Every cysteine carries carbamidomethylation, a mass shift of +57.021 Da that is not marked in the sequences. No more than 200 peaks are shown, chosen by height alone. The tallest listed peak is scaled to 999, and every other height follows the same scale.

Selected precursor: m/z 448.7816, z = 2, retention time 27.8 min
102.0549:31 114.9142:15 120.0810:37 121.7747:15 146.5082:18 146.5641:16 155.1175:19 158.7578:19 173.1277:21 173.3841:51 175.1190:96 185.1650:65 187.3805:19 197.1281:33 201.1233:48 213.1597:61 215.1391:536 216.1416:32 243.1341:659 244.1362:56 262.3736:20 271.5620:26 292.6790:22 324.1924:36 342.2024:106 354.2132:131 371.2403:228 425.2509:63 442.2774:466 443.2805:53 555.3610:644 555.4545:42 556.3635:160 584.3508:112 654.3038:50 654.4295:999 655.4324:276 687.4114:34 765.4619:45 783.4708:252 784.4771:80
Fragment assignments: y1 +R = 175.12, y3 +PV = 371.24, y4 +A = 442.28, y5 +L = 555.36, y6 +V = 654.43, y7 +E = 783.47, b2 +LE = 243.13, b3 +V = 342.20, y3-NH3 = 354.21, y4-NH3 = 425.25, y7-H2O = 765.46, b3-H2O = 324.19, a2 = 215.14, internal VL-CO = 185.17, internal PV = 197.13, internal VL = 213.16, immonium E = 102.05, a2 M+1 = 216.14, b2 M+1 = 244.14, y4 M+1 = 443.28, y5 M+1 = 556.36, y6 M+1 = 655.43, y7 M+1 = 784.48
First choice: LEVLAPVR (firm)
PTMs: none
Chemical formula: C41H73N11O11
Calculated monoisotopic mass: 895.5491 Da
Explained intensity: 90%
Cleavages seen: 6 of 7
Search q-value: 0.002
Protein: Argininosuccinate synthase (argG, A0A0D8FSV4)
Organism: Ferrimicrobium acidiphilum
Observed mass: 895.549 Da
Peptide ends: one end was not made by the enzyme
Order not shown by the fragments: P6-V7

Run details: Material from Ferrimicrobium acidiphilum DSM 19497 was analysed. The peptides result from digestion with trypsin. Instrument used: Orbitrap Fusion. Fragmentation used: HCD.